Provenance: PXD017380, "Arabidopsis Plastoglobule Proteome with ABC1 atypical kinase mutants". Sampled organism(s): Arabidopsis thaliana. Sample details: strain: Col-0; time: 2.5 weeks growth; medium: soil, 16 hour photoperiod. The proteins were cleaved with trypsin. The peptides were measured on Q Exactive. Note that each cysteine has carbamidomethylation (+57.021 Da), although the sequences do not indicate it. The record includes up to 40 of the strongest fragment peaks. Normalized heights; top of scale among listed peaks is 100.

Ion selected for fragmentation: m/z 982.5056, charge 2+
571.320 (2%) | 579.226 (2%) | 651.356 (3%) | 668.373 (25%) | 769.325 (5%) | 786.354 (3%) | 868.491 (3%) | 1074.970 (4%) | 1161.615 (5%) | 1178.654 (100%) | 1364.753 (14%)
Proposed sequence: GWLENWPVNSLPPDLAR
Match probability: 0.90
Modified residues: none; Molecular formula: C91H134N24O25; Theoretical neutral mass: 1962.9952 Da; Intensity explained: 84%; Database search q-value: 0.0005; Protein match: Protein CHLORORESPIRATORY REDUCTION 7, chloroplastic (CRR7, Q9FL87); Taxon: Arabidopsis thaliana; Observed mass: 1962.997 Da; Residues whose order the peaks leave open: G1-W6, P7-N9, S10-L11, P13-R17
Ion assignments: y5 571.320 | y6 668.373 | b6-NH3 769.325 | b6 786.354 | y8 868.491 | y11 1178.654